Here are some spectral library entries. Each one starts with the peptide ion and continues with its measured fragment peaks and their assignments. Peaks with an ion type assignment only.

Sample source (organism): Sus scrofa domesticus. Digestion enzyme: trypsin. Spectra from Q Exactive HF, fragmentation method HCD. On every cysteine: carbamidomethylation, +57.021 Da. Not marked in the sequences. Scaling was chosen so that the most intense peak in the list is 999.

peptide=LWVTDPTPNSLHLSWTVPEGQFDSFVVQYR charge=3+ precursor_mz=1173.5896
272.176:275 "a2"
300.171:686 "b2"
338.183:49 "y2"
399.239:114 "b3"
466.241:101 "y3"
482.277:44 "b4-H2O"
565.310:134 "y4"
615.313:73 "b5"
662.362:50 "int(PNSLHL)"
664.380:72 "y5"
674.280:46 "int(PEGQFD)"
786.380:236 "y13^2"
811.449:50 "y6"
898.478:303 "y7"
1013.503:143 "y8"
1093.530:97 "b10-H2O"
1160.576:160 "y9"
1288.628:62 "y10"
1345.651:232 "y11"
1353.685:85 "y23^2"
1452.714:196 "y25^2"
1553.726:54 "y13-H2O"
1554.708:57 "y13-NH3"
1571.750:999 "y13"
1670.838:114 "y14"
1771.876:117 "y15"
1957.942:49 "y16"
2045.000:79 "y17"
How sure: confident